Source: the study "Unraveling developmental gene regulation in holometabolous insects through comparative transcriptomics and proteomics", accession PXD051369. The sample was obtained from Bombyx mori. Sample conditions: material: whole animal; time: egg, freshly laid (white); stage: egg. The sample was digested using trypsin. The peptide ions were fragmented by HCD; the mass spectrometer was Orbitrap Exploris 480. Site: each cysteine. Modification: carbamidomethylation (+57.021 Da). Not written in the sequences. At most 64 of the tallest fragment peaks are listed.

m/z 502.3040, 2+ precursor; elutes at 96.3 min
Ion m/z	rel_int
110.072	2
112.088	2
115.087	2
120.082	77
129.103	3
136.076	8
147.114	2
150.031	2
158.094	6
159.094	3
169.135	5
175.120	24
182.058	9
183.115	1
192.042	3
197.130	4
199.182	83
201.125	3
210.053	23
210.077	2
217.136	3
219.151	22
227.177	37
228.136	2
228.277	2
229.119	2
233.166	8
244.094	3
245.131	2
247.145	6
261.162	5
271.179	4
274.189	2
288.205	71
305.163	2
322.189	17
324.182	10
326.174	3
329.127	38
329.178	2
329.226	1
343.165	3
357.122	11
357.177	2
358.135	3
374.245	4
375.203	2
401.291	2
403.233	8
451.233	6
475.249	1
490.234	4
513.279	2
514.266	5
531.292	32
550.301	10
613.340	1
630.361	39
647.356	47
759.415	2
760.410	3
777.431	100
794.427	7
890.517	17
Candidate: LLFVQDLR (0.99)
Modifications: none | Bond coverage: 7 of 7 | Observed mass: 1002.593 Da | Residues whose order the peaks leave open: none
Explained peaks:
ion	m/z
y1	175.120
y2	288.205
y3	403.233
y4	531.292
y5	630.361
y6	777.431
y7	890.517
b2	227.177
b3	374.245
y1-NH3	158.094
y2-NH3	271.179
y4-H2O	513.279
y4-NH3	514.266
y5-NH3	613.340
y6-H2O	759.415
y6-NH3	760.410
a2	199.182
internal DL-CO	201.125
internal FV-CO	219.151
internal VQ	228.136
internal DL	229.119
internal LF-CO	233.166
internal QD	244.094
internal FV	247.145
internal LF	261.162
internal VQD	343.165
internal QDL	357.177
internal FVQ	375.203
internal FVQD	490.234
imm(R-NH3)	112.088
imm(F)	120.082